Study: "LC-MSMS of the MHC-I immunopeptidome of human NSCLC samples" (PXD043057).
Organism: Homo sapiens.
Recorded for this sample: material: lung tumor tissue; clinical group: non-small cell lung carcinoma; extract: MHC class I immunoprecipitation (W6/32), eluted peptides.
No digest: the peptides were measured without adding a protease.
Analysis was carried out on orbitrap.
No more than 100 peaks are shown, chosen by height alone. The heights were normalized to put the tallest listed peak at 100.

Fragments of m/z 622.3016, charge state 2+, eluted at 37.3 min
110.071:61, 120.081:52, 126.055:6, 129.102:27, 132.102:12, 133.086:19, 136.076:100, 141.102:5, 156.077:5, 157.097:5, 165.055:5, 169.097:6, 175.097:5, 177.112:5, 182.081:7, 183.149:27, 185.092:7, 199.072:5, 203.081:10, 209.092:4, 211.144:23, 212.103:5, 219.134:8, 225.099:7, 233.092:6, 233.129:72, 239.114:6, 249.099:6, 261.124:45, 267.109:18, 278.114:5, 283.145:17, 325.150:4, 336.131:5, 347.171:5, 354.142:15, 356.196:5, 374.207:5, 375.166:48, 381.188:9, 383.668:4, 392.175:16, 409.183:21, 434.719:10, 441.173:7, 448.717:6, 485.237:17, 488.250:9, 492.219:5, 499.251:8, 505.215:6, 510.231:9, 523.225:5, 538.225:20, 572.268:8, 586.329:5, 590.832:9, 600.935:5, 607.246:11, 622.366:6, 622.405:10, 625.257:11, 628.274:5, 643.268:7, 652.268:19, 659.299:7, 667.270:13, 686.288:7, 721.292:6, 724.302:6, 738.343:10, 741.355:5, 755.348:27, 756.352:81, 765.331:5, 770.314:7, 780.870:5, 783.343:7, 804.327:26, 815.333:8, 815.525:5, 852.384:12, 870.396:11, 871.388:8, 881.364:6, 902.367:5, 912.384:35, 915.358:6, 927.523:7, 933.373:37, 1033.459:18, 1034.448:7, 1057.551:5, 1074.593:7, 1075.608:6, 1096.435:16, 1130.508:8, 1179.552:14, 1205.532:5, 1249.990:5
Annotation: immonium Y = 136.076, y7 = 756.352, immonium H = 110.071, internal PYN = 375.166, a2 = 183.149, b2 = 211.144, internal PSSH = 409.183, internal PSSHE = 538.225, y9 = 1033.459, y4 = 485.237, internal SHE = 354.142, y8-H2O = 852.384, y1 = 132.102, internal PSSHES = 625.257, y8 = 870.396, y7-H2O = 738.343, b4 = 488.250, y2 = 219.134, y10 = 1130.508, y5 = 572.268, y6 = 659.299, internal SSHE = 441.173, b8 2+ = 448.717, b3 = 374.207, b7-H2O = 741.355, internal SHE-H2O = 336.131, b3-H2O = 356.196
Best hit: IPYNPSSHESL
Match probability: 99%
Next best: none found
Mass error: +0.5 ppm
Explained intensity: 41%
Bond coverage: 10 of 10
From protein: Protein kinase C iota type (PRKCI, P41743)
Residues: 217-227
Precursor neutral mass: 1242.589 Da
Stretches of unproven order: none